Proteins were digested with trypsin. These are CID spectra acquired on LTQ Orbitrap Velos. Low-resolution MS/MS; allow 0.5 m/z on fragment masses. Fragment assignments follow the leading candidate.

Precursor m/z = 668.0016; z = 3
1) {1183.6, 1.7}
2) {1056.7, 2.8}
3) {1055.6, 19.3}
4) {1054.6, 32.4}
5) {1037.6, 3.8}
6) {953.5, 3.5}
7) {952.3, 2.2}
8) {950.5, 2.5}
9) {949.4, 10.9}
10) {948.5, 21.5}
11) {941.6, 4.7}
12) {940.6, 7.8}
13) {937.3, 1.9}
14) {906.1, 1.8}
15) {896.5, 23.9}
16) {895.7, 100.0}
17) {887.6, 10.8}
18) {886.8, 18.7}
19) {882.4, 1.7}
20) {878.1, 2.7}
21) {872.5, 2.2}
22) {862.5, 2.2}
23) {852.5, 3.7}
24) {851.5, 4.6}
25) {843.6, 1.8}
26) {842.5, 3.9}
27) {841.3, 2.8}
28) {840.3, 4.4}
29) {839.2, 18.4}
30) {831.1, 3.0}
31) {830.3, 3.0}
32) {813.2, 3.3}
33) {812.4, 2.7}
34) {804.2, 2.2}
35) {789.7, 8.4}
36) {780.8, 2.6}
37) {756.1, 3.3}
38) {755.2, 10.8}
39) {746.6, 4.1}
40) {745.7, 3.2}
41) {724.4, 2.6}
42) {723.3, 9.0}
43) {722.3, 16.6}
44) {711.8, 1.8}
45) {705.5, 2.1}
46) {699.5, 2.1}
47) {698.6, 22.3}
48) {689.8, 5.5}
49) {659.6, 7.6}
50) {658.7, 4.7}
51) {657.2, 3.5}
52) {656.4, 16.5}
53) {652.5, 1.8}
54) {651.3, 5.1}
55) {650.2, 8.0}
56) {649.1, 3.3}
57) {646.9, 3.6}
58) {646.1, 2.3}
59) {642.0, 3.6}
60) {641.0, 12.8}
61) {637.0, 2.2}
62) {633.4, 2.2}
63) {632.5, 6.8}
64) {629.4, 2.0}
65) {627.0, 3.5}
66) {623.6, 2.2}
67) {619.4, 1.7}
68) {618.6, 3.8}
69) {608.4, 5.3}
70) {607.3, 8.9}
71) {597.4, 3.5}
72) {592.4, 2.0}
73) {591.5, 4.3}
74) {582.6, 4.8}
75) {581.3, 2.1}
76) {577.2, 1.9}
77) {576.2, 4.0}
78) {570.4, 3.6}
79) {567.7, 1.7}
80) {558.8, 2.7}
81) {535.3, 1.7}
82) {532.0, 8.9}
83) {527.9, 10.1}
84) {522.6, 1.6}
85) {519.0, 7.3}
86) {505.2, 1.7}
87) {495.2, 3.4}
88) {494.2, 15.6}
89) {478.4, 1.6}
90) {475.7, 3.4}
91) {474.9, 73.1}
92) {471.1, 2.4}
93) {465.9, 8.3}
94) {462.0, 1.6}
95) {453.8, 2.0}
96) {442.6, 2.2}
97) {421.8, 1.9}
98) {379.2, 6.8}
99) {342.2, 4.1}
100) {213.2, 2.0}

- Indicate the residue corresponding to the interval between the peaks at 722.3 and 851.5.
  They sit 129.2 apart, and that matches glutamate (E) (residue mass 129.0).

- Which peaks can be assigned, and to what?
  y3 +GM(+15.99)R 379.2, y4 +D 494.2, y5 +I 607.3, y6 +D 722.3, y7 +E 851.5, y8 +P 948.5, y8++ 474.9, y9++ +N 532.0, y11++ +ET 646.9, y13++ +RE 789.7, y14++ +V 839.2, y15++ +L 895.7, b2 +VI 213.2, b8 940.6, b9 +N 1054.6, b9++ 527.9, b11++ +PE 641.0, b12++ +D 698.6, b13++ +I 755.2, b14++ +D 812.4, y8-H2O++ 465.9, y4 13C 495.2, y6 13C 723.3, b8 13C 941.6, y8 13C 949.4, b9 13C 1055.6

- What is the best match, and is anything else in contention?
  VILVREETNPEDIDGM(+15.99)R
P(correct): 99%